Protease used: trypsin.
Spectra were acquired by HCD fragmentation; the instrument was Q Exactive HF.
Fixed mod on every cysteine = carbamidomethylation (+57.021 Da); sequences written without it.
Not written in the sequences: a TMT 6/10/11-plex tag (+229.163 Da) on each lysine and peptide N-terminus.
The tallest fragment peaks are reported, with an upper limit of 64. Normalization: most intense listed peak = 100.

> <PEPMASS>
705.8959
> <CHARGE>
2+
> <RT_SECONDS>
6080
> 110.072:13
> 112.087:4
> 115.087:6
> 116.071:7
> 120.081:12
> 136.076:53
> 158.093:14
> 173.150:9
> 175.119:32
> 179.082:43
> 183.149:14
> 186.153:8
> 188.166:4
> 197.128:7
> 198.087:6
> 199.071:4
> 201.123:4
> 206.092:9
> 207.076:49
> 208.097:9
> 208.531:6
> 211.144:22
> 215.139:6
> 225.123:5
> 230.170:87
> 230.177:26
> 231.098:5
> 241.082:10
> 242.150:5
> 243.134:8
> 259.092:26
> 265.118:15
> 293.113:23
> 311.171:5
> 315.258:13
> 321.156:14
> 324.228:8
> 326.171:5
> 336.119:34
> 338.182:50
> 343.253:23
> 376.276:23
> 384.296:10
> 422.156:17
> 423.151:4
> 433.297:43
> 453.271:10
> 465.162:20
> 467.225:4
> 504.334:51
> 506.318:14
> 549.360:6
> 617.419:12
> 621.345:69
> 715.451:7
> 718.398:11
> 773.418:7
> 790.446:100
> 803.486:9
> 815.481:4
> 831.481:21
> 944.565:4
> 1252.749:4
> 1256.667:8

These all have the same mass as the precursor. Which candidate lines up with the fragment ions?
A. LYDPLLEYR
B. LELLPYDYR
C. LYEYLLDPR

Answer: A

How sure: confident
Labelled peaks: 175.119 y1; 338.182 y2; 467.225 y3; 790.446 y6; 343.253 b1; 506.318 b2; 621.345 b3; 718.398 b4; 831.481 b5; 944.565 b6; 158.093 y1-NH3; 321.156 y2-NH3; 773.418 y6-NH3; 315.258 a1; 803.486 a5; 324.228 internal PLL; 326.171 internal DPL; 453.271 internal PLLE; 112.087 immonium R-NH3; 136.076 immonium Y; 230.170 intact tag